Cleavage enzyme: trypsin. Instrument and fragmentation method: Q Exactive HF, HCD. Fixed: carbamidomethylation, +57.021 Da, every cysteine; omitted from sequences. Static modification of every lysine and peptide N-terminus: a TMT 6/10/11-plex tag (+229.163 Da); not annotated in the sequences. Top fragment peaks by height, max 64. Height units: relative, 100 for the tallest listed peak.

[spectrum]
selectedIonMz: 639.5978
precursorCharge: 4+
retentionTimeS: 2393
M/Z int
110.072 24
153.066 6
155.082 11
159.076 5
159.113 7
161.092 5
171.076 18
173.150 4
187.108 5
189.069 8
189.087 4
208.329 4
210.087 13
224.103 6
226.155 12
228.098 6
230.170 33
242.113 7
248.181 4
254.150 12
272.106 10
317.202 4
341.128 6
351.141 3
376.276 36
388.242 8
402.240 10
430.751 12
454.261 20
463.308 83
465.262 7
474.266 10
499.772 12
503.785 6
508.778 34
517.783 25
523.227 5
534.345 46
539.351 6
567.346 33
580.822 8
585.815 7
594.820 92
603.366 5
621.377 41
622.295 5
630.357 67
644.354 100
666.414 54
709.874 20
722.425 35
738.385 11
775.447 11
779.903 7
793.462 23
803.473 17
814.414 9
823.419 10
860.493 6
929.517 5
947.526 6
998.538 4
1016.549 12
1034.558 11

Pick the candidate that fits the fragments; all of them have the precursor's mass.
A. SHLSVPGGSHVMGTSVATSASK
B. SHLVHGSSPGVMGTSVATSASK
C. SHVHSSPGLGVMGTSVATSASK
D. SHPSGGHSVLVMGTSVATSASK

The answer is B, SHLVHGSSPGVMGTSVATSASK.

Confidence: very high
Fragment ions: [(110.072, "immonium H"), (155.082, "PG internal"), (159.076, "GT internal"), (159.113, "SV-CO internal"), (161.092, "TS-CO internal"), (171.076, "TS-H2O internal"), (187.108, "SV internal"), (189.069, "MG internal"), (189.087, "TS internal"), (224.103, "SPG-H2O internal"), (230.170, "whole tag"), (242.113, "SPG internal"), (254.150, "PGV internal"), (317.202, "b1"), (376.276, "y1"), (402.240, "b5^2"), (430.751, "b6^2"), (454.261, "b2"), (463.308, "y2"), (465.262, "b7-H2O^2"), (474.266, "b7^2"), (508.778, "b8-H2O^2"), (517.783, "b8^2"), (534.345, "y3"), (539.351, "a3"), (567.346, "b3"), (585.815, "b10-H2O^2"), (594.820, "b10^2"), (603.366, "y4-H2O"), (621.377, "y4"), (644.354, "b11^2"), (666.414, "b4"), (709.874, "b12^2"), (722.425, "y5"), (738.385, "b13^2"), (775.447, "y6-H2O"), (779.903, "b14-H2O^2"), (793.462, "y6"), (803.473, "b5"), (823.419, "b15-H2O^2"), (860.493, "b6"), (929.517, "b7-H2O"), (947.526, "b7"), (1016.549, "b8-H2O"), (1034.558, "b8")]